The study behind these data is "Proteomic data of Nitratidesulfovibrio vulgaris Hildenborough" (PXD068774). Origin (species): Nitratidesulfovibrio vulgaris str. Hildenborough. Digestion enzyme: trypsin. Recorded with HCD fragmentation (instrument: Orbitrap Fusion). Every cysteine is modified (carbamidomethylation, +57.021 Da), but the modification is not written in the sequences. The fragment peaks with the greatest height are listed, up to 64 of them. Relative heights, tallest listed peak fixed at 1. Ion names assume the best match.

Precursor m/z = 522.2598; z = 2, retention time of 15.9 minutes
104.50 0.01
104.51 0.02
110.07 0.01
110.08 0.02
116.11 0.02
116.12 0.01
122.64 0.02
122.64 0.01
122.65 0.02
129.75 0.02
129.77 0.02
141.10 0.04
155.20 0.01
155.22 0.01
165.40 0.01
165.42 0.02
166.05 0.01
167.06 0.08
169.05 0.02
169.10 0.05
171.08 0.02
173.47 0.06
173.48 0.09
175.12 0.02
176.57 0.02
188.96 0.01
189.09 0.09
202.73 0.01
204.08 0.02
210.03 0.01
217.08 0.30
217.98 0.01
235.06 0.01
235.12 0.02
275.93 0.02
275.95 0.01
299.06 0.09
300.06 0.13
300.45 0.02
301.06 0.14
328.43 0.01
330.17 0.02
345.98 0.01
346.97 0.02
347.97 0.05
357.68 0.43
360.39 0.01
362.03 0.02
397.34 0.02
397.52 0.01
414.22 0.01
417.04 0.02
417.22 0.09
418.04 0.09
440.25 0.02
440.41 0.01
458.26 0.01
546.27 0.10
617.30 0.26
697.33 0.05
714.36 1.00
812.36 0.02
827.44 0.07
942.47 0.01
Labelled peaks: 714.36 is y6, 357.68 is y6^2, 217.08 is b2, 617.30 is y5, 546.27 is y4, 417.22 is y3, 189.09 is a2, 827.44 is y7, 697.33 is y6-NH3, 169.10 is PA internal, 141.10 is PA-CO internal, 175.12 is y1, 330.17 is b3, 942.47 is y8, 414.22 is y7^2
Putative IDs: {"TDLPAENQR": "almost certain"}
Formula: C42H70N14O17
Error: +0.7 ppm
Matched intensity: 65%
Bonds covered: 7 of 8
Protein match: Protein HflC (DVU_0683, Q72E95)
Location: 169-177
Organism: Nitratidesulfovibrio vulgaris
Precursor neutral mass: 1042.505 Da
Residues the ladder does not order: N7-Q8